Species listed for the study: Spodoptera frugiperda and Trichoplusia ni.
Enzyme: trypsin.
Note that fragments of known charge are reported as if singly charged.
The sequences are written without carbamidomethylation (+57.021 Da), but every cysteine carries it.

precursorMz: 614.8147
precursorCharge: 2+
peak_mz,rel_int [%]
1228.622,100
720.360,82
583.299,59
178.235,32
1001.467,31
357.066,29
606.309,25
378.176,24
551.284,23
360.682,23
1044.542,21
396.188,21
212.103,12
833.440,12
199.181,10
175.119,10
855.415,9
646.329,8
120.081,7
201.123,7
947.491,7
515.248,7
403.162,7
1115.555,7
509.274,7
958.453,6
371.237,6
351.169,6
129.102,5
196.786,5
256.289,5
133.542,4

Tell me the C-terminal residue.
That is arginine (R).

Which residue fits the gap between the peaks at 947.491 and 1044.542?
The gap amounts to 97.051; the matching residue is proline (P) at residue mass 97.053.

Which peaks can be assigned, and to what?
175.119 -> y1, 583.299 -> y5, 720.360 -> y6, 360.682 -> y6^2+, 833.440 -> y7, 947.491 -> y8, 1044.542 -> y9, 551.284 -> y10^2+, 396.188 -> b4, 509.274 -> b5, 646.329 -> b6, 378.176 -> b4-18, 606.309 -> prec-17^2+, 1228.622 -> prec, 212.103 -> internal PN, 120.081 -> F immonium

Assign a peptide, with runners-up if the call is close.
{"(+27.99)-VGPNLHGFFGR": 0.90}

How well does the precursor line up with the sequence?
The computed m/z is 614.8147; the error is therefore 0.0 ppm.